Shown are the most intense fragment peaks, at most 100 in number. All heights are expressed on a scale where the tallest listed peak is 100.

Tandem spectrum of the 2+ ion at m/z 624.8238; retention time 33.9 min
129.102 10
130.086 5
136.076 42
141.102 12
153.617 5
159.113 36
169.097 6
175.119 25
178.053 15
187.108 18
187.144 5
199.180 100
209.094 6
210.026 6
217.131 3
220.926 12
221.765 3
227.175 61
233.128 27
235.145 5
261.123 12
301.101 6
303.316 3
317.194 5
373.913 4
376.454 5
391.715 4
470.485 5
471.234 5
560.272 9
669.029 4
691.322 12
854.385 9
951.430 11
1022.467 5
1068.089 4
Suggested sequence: ILAPYMNEAAR (prob. 99%)
Modifications: none
Elemental formula: C55H89N15O16S
Explained intensity: 66%
Backbone bonds with an ion: 7 of 10
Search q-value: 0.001
Order not fixed by the main ion series: N7-E8
Identified fragments:
136.076  Y immonium
141.102  internal AP-CO
169.097  internal AP
175.119  y1
199.180  a2
227.175  b2
233.128  internal PY-CO
261.123  internal PY
317.194  y3
560.272  y5
691.322  y6
854.385  y7
951.430  y8
1022.467  y9

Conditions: Species listed for the study: Aeromonas bestiarum and Aeromonas rivuli. Sample details: strain: DSM 13956; material: culture supernatant (secretome); medium: M9 minimal medium with amorphous chitin 0.5 g/L. Enzyme used for proteolysis: trypsin. MS2 spectra: HCD, acquired on Q Exactive HF.